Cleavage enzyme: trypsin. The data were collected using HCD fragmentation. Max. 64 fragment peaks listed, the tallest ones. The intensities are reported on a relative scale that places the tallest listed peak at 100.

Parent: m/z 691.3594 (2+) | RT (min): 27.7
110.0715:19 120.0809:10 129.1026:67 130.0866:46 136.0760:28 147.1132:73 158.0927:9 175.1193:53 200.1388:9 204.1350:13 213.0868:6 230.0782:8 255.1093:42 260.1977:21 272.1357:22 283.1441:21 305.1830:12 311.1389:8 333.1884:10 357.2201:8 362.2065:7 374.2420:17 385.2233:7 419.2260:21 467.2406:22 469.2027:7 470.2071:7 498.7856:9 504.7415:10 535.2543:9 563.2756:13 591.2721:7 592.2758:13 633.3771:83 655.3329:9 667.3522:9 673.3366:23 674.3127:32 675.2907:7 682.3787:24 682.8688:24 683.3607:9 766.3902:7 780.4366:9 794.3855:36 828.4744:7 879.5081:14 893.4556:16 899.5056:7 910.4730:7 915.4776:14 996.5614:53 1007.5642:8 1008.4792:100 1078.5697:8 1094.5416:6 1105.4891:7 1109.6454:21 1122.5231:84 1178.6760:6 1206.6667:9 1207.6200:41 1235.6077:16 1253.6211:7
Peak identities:
1008.4792  b8
1122.5231  b9
147.1132  y1
129.1026  y1-H2O
130.0866  y1-NH3
1207.6200  a10
794.3855  b6
136.0760  imm Y
467.2406  b3
260.1977  y2
283.1441  a2
374.2420  y3
1235.6077  b10
893.4556  b7
915.4776  y8
504.7415  b8^2+
120.0809  imm F
230.0782  int DN
311.1389  b2
766.3902  a6
1105.4891  b9-NH3
Call: YFRPTEVDNLK (high, 99%)
PTMs: none; Chemical formula: C63H96N16O19; Monoisotopic mass: 1380.7038 Da; Backbone bonds with an ion: 7 of 10; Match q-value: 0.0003; Measured neutral mass: 1380.704 Da; Order taken from the database: Y1-F2, P4-E6
Probably mixed in: DRLPANLVQAQR [z=2] - y1 175.1193, b2 272.1357, b6 667.3522, b7 780.4366, y7 828.4744, b8 879.5081, y8 899.5056, y9 996.5614, b9 1007.5642, y10 1109.6454, b11 1206.6667